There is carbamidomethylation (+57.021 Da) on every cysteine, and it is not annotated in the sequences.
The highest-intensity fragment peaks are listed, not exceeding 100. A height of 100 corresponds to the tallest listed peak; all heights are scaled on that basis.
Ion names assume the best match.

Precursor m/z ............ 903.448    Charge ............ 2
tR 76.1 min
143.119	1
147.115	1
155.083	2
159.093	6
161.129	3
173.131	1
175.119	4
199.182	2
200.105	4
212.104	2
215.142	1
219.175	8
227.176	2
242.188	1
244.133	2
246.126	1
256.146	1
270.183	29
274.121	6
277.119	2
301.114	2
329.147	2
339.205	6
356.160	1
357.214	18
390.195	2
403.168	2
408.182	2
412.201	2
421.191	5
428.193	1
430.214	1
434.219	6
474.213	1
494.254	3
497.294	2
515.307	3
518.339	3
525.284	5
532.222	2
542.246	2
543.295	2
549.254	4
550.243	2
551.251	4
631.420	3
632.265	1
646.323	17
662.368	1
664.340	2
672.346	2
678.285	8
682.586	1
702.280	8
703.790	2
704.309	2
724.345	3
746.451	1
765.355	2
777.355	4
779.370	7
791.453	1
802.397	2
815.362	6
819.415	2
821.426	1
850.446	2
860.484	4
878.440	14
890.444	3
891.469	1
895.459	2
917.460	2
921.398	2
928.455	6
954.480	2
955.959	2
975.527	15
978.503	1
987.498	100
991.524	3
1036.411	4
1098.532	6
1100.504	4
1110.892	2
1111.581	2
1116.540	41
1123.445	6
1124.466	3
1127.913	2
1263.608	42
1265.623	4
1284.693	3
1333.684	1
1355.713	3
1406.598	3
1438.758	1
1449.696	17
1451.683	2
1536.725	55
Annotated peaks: 175.119 y1, 434.219 y3, 549.254 y4, 678.285 y5, 777.355 y6, 890.444 y7, 987.498 y8, 494.254 y8 2+, 1116.540 y9, 1263.608 y10, 1449.696 y11, 1536.725 y12, 270.183 b2, 357.214 b3, 543.295 b4, 819.415 b6, 532.222 y4-NH3, 1098.532 y9-H2O, 339.205 b3-H2O, 525.284 b4-H2O, 672.346 b5-H2O, 1111.581 b9-NH3, 242.188 a2, 246.126 int(SW-CO), 274.121 int(SW), 277.119 int(FE), 421.191 int(SWF), 159.093 immonium W
Putative peptide: LK[Formyl]SWFEPLVEDMQR
Chance of being right: 90%
Theoretical neutral mass: 1804.8818 Da | Explained intensity: 64% | Bond coverage: 11 of 13 | Order not shown by the fragments: L1-K2, M12-Q13

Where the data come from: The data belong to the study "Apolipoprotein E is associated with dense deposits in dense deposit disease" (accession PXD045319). The sample was taken from Homo sapiens. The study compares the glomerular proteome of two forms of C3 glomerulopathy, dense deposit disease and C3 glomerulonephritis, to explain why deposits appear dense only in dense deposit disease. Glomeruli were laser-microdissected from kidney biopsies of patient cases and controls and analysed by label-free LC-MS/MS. Conditions of this sample: material: laser-microdissected glomeruli (FFPE kidney biopsy); clinical group: dense deposit disease. Cleavage enzyme: trypsin.